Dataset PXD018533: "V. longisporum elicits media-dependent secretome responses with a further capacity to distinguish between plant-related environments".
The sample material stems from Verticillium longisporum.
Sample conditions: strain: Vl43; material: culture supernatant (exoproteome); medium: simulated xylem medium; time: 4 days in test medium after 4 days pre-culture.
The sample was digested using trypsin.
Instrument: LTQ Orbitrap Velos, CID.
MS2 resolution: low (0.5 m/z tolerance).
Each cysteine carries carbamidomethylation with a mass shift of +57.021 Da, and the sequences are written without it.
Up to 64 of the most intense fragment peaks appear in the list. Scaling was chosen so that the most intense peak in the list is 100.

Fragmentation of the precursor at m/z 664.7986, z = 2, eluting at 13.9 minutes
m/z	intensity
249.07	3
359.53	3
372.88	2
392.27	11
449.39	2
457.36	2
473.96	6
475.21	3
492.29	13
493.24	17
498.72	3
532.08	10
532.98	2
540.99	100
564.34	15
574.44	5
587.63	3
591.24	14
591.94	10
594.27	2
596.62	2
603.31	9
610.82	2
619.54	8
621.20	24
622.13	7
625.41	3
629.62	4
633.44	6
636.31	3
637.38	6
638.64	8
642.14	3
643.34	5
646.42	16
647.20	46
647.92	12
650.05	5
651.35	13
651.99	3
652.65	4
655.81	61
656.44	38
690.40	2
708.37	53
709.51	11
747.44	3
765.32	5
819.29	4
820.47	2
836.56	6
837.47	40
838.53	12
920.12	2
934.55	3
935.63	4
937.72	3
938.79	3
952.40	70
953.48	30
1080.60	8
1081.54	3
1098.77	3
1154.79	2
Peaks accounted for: 540.99 is y10++, 952.40 is y9, 655.81 is precursor-H2O++, 708.37 is y7, 837.47 is y8, 953.48 is y9 13C, 621.20 is b5, 493.24 is y4, 564.34 is y5, 591.24 is y11++, 492.29 is b4, 651.35 is y6, 838.53 is y8 13C, 709.51 is y7 13C, 392.27 is y3, 532.08 is y10-H2O++, 603.31 is b5-H2O, 1080.60 is y10, 622.13 is b5 13C, 836.56 is b8, 765.32 is b7, 1081.54 is y10 13C, 747.44 is b7-H2O, 249.07 is b2, 690.40 is y7-H2O
Peptide call: FTKDEGSATGCR - 99%
Precursor error: -0.0 ppm; Explained intensity: 69%